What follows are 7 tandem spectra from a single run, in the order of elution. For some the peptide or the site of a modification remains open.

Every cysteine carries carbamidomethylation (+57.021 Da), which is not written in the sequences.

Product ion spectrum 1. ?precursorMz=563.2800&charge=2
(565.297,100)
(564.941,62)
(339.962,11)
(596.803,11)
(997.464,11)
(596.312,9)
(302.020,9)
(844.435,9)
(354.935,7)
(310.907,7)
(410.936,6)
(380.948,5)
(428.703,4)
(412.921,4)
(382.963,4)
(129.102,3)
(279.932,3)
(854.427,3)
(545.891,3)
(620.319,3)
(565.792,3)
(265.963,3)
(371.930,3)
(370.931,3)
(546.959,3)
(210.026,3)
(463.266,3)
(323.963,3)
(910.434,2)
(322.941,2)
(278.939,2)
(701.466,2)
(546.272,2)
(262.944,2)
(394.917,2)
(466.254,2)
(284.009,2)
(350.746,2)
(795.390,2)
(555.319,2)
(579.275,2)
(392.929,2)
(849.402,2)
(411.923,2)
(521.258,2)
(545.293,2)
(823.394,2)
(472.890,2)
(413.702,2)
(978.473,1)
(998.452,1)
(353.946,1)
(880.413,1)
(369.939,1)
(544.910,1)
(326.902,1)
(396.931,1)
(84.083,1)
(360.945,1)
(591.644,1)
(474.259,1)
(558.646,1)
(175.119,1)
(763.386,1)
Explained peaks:
84.08,K-NH3 immonium
175.12,y1
620.32,y5-NH3
795.39,y7
880.41,b8
910.43,y8
997.46,y9
Shortlist: {"KSDGTVYEAR": "70%"}

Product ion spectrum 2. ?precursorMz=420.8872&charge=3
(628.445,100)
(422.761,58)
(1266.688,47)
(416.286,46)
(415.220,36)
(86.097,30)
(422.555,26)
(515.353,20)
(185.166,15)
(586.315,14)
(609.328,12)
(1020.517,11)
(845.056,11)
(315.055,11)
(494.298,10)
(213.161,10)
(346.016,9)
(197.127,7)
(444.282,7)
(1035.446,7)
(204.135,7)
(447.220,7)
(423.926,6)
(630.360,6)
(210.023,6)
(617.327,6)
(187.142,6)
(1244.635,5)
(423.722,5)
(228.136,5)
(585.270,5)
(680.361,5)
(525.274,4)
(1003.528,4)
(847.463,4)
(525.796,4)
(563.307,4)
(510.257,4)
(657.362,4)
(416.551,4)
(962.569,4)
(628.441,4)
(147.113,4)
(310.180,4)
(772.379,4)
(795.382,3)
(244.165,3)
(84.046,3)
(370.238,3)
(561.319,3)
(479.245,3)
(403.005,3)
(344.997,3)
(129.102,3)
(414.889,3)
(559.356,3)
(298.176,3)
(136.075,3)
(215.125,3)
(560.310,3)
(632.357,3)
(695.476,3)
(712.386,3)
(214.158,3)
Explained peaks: no assignments
Shortlist: unassigned

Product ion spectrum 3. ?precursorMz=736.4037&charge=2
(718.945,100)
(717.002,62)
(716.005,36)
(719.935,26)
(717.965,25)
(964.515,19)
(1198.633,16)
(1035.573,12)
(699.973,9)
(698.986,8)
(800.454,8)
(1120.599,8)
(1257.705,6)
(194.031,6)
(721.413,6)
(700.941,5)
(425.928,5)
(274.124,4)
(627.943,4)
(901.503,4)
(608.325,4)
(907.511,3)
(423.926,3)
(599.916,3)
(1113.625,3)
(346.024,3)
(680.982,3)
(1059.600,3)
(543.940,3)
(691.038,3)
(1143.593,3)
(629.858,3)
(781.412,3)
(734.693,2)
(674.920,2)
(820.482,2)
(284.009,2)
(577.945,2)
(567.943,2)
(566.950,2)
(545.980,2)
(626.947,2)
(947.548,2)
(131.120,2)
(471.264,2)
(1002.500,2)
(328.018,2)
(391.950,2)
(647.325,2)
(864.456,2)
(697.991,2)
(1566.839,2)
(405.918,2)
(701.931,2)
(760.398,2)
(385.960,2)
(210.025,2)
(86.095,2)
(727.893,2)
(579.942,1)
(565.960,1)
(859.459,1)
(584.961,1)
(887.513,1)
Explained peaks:
86.10,L/I immonium
727.89,precursor-NH3(2+)
887.51,y8
1198.63,y11-H2O
Shortlist: {"AALEAEKAAGVQWK": "50%", "QGASLRHPQPAPGR": "5%"}

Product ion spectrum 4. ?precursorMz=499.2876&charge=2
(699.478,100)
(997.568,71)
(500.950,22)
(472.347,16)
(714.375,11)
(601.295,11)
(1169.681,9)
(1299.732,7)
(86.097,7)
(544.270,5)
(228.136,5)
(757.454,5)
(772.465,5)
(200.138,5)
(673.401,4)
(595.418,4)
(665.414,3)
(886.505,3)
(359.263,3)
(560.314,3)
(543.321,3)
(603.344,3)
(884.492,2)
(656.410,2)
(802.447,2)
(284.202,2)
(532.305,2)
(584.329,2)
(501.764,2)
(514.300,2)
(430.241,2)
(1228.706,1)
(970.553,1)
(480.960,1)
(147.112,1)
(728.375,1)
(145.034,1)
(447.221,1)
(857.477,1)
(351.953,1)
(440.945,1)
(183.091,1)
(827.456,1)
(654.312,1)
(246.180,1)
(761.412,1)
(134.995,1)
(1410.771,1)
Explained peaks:
86.10,L/I immonium
147.11,y1
544.27,y5
714.38,y7
827.46,y8
997.57,precursor
Shortlist: {"VALGLQPGDK": "65%"}

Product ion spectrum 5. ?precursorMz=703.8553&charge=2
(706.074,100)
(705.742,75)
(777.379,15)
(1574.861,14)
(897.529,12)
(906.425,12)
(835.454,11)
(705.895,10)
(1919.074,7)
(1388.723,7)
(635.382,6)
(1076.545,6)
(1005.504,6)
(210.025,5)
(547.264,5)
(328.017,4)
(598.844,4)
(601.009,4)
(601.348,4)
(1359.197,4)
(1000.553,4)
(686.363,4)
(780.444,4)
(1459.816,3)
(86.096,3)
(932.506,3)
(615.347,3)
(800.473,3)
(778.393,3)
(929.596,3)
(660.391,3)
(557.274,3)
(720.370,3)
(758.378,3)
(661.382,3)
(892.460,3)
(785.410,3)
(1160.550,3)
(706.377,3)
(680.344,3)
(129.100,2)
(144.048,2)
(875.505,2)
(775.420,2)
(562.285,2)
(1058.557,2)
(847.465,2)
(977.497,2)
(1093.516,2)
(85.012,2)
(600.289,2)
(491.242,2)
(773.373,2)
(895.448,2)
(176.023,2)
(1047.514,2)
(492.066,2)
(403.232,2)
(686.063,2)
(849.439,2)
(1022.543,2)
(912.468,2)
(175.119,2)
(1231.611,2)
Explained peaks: no assignments
Shortlist: unidentified

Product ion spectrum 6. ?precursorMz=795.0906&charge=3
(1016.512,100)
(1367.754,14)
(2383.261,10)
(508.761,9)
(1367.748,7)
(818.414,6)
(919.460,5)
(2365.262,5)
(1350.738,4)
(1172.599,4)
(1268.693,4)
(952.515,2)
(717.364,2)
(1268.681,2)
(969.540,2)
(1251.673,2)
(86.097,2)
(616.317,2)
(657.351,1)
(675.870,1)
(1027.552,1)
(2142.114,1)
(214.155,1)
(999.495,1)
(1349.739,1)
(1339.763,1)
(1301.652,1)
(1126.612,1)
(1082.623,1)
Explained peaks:
86.10,L/I immonium
214.16,a2
508.76,y9(2+)
616.32,y5
675.87,b14-NH3(2+)
717.36,y6
818.41,y7
919.46,y8
952.52,b10-NH3
969.54,b10
999.50,y9-NH3
1016.51,y9
1082.62,b11
1172.60,y11
1268.68,b13
1301.65,y12
1339.76,a14
1349.74,b14-H2O
1350.74,b14-NH3
1367.75,b14
2142.11,y21
2383.26,precursor
Shortlist: {"QLSAGDKVGIIEGVPTTTNAQQR": "45%", "QLASGDKVGIIEGVPTTTNAQQR": "45%"}

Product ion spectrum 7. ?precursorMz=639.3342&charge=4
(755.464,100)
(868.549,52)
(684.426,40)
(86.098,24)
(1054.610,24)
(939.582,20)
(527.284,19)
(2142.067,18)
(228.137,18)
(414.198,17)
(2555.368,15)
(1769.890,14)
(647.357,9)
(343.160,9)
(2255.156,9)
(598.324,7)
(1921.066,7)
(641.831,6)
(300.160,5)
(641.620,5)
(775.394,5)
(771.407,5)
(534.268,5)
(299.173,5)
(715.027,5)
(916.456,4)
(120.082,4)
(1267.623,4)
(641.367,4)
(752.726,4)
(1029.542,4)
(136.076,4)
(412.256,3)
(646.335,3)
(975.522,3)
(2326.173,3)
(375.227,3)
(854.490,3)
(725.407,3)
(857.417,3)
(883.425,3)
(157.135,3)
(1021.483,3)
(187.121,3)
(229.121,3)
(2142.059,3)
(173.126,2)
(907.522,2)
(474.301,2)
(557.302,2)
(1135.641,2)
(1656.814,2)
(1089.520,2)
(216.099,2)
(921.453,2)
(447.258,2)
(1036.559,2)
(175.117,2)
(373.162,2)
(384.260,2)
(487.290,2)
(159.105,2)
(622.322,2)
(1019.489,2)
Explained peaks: no assignments
Shortlist: no confident match

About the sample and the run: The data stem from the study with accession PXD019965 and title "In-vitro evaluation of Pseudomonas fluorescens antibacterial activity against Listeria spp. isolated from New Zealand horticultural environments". Biological source: Pseudomonas fluorescens. Cultures grown 24 h in BHI broth, pelleted; whole-cell lysates urea-denatured, cysteines alkylated with iodoacetamide, trypsin digested; nanoLC-MS/MS on TripleTOF 6600 with information-dependent acquisition, ProteinPilot search against UniProt P. fluorescens. The sample: material: cells; medium: BHI broth; time: 24 h growth; extract: whole-cell lysate, tryptic digest. Digest: trypsin. The peptides were measured on TripleTOF 6600.